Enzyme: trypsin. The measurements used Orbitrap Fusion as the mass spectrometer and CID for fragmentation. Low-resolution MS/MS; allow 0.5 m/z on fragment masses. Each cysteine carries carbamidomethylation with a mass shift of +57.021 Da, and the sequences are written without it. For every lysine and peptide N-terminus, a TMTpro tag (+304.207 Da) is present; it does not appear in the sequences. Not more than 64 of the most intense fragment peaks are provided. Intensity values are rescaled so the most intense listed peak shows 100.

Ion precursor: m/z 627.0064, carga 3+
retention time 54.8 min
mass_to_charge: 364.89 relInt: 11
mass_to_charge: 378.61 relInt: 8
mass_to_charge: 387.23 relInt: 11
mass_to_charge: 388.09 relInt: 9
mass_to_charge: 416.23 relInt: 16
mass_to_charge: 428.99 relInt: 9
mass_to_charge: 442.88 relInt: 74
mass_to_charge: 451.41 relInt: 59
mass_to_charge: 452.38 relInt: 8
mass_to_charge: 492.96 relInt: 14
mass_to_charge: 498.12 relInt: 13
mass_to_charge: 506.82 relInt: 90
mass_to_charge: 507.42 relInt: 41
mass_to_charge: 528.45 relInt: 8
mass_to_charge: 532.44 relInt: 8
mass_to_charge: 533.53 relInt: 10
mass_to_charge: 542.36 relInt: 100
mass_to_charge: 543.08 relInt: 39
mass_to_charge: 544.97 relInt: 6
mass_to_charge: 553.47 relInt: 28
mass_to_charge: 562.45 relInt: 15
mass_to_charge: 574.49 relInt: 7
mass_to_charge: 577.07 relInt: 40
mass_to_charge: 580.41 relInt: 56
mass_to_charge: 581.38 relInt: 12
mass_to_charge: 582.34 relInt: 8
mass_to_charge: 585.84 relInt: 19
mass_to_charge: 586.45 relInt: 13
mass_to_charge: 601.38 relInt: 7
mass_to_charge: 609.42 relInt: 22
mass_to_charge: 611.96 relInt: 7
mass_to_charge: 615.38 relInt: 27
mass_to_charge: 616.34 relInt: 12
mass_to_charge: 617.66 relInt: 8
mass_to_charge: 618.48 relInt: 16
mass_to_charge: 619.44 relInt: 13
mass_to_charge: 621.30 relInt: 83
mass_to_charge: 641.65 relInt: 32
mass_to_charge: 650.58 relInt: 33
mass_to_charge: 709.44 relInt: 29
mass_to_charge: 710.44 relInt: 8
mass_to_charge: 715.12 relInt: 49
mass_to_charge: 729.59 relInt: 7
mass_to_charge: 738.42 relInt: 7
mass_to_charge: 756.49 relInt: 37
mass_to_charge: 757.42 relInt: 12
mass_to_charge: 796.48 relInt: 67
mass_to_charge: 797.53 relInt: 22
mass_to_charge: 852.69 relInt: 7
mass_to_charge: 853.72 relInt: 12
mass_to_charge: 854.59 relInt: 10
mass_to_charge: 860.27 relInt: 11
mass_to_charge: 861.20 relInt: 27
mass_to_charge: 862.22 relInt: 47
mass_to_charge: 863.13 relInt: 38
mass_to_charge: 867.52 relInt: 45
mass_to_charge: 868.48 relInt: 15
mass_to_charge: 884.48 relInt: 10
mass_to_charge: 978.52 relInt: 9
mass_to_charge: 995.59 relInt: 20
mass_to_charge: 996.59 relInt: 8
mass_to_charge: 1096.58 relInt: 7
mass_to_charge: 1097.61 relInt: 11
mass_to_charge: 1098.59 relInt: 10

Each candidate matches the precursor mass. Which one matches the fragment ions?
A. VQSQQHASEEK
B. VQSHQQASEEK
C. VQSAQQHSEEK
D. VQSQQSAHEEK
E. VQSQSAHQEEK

Candidate B. Matched b and y ions per candidate: 13 for A, 20 for B, 11 for C, 9 for D and 9 for E.

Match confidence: 0.99
Fragment matches:
* 542.36 = b7²⁺
* 506.82 = b6²⁺
* 621.30 = parent-H2O³⁺
* 442.88 = b5²⁺
* 796.48 = y4
* 451.41 = y1
* 580.41 = y2
* 715.12 = b10²⁺
* 867.52 = y5
* 756.49 = b4
* 650.58 = b9²⁺
* 709.44 = y3
* 553.47 = y7-H2O²⁺
* 797.53 = y4 isotope
* 995.59 = y6
* 585.84 = b8²⁺
* 868.48 = y5 isotope
* 562.45 = y7²⁺ or y2-H2O
* 492.96 = y10³⁺
* 757.42 = b4 isotope
* 581.38 = y2 isotope
* 884.48 = b5
* 533.53 = b7-H2O²⁺
* 978.52 = y6-NH3
* 532.44 = b2
* 452.38 = y1 isotope
* 996.59 = y6 isotope
* 710.44 = y3 isotope
* 601.38 = b3-H2O
* 729.59 = y10-H2O²⁺